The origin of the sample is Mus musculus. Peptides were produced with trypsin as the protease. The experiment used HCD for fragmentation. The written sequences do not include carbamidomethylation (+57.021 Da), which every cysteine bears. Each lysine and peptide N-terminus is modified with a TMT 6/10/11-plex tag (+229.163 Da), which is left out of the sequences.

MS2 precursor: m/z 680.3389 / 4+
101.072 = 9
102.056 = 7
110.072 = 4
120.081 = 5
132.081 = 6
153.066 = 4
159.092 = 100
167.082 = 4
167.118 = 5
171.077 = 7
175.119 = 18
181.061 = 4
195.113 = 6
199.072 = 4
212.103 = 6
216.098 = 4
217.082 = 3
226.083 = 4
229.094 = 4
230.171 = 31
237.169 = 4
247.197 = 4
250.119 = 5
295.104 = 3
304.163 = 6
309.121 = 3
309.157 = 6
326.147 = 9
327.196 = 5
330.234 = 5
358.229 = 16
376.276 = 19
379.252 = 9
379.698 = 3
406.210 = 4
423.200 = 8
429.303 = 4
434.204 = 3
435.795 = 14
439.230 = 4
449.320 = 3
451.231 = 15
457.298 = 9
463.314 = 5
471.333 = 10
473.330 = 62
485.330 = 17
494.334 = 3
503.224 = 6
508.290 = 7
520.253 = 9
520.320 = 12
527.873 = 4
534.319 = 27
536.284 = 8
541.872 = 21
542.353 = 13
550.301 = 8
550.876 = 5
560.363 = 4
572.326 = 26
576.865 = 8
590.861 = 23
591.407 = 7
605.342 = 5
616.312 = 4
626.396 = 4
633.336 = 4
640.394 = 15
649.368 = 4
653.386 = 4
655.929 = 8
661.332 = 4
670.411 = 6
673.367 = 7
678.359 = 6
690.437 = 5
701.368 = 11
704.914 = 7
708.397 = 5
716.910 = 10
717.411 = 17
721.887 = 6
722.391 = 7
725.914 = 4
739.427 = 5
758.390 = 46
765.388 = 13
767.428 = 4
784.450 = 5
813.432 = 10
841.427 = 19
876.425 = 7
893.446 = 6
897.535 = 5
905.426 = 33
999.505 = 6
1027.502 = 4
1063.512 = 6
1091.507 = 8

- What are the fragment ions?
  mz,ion
376.276,y(1) +K
473.330,y(2) +P
237.169,y(2) 2+
358.229,b(1) +Q
457.298,b(2) +V
572.326,b(3) +D
701.368,b(4) +E
758.390,b(5) +G
905.426,b(6) +M(+15.99)
1091.507,b(7) +W
542.353,y(3)-H3PO4
670.411,y(4)-H3PO4
784.450,y(5)-H3PO4
897.535,y(6)-H3PO4
716.910,y(11)-H3PO4 2+
841.427,b(6)-CH4SO
1027.502,b(7)-CH4SO
330.234,a(1)
429.303,a(2)
1063.512,a(7)
309.157,internal-PPN
326.147,internal-PNN
406.210,internal-PPPN
423.200,internal-PPNN
439.230,internal-PNNL
520.253,internal-PPPNN
536.284,internal-PPNNL
633.336,internal-PPPNNL
649.368,internal-PPNNLL
101.072,imm Q
102.056,imm E
159.092,imm W
230.171,cleaved tag
717.411,y(11)-H3PO4 2+ iso1

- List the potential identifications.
  QVDEGM(+15.99)WPPPNNLLNQS(+79.97)PK (almost certain)